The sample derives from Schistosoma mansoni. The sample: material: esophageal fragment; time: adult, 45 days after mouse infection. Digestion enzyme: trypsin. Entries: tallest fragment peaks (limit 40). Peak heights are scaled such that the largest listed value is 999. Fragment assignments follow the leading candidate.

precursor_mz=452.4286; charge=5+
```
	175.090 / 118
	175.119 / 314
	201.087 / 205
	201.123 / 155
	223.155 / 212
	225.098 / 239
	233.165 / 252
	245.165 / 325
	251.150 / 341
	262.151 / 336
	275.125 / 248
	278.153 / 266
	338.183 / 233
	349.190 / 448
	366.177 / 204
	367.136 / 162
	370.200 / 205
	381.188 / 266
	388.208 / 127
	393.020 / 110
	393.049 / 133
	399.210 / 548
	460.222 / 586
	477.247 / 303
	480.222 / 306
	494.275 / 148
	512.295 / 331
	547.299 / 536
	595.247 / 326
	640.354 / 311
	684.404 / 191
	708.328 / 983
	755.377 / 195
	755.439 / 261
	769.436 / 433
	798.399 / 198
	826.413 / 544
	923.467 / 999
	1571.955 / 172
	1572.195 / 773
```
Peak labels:
m/z 278.153: y2 +MK
m/z 349.190: y3 +A
m/z 477.247: y4 +Q
m/z 708.328: b6
m/z 460.222: y4-NH3
m/z 201.123: a2
m/z 366.177: DLH internal
m/z 367.136: HND internal
m/z 480.222: DLHN internal
Hits:
#1 IDLHNDPKKDAEELYQAMK [60%]
Precursor neutral mass: 2257.107 Da
Looks chimeric with: KDHIFLQLSHLPADQLHSR, charge 5, m/z 451.85; its peaks: y1 175.119, y2 262.151, b3 381.188, y3 399.210, b4 494.275, y4 512.295, y5 640.354, y6 755.377, y7 826.413, y8 923.467